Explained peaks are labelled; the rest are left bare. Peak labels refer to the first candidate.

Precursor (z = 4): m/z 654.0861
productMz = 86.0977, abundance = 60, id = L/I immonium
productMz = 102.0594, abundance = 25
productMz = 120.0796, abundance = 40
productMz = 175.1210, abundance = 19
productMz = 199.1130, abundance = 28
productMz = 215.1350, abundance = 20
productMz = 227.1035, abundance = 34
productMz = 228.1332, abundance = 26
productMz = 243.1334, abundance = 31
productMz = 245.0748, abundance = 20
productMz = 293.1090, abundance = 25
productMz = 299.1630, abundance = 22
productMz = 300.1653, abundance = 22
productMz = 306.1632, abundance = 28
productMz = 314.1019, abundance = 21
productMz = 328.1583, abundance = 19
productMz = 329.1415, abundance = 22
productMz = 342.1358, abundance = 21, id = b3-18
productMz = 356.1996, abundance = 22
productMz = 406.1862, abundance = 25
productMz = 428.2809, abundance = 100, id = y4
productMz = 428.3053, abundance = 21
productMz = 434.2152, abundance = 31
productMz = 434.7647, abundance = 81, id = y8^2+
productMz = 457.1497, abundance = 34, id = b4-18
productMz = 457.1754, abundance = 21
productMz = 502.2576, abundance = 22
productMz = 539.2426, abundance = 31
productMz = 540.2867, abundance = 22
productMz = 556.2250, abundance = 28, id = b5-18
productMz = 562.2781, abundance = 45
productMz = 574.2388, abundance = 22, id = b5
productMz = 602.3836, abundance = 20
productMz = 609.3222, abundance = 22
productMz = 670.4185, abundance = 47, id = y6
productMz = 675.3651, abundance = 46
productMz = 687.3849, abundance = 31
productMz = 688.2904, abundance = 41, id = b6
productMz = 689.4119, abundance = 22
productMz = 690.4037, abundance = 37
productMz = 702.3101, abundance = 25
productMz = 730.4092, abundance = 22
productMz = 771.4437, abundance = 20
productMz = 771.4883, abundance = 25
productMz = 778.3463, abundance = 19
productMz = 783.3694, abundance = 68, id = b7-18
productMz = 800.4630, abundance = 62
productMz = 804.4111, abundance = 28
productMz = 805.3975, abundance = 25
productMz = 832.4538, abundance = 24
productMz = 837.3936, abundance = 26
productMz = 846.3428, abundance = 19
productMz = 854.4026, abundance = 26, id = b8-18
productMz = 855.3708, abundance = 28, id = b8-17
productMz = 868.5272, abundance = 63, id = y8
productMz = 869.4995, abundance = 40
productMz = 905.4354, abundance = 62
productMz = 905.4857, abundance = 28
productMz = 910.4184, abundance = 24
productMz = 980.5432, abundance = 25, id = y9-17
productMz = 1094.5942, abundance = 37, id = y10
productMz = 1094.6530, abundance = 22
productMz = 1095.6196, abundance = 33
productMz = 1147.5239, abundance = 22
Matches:
1. ETEDVNLAYEILEPEPTEIPALK (90%)
Mods: none
Monoisotopic mass: 2612.3109 Da
Intensity explained: 34%
Backbone bonds with an ion: 6 of 22
Protein's organism: Homo sapiens

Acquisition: The sample analysed here came from Homo sapiens. The digest was prepared with trypsin. MS instrument: TripleTOF 5600.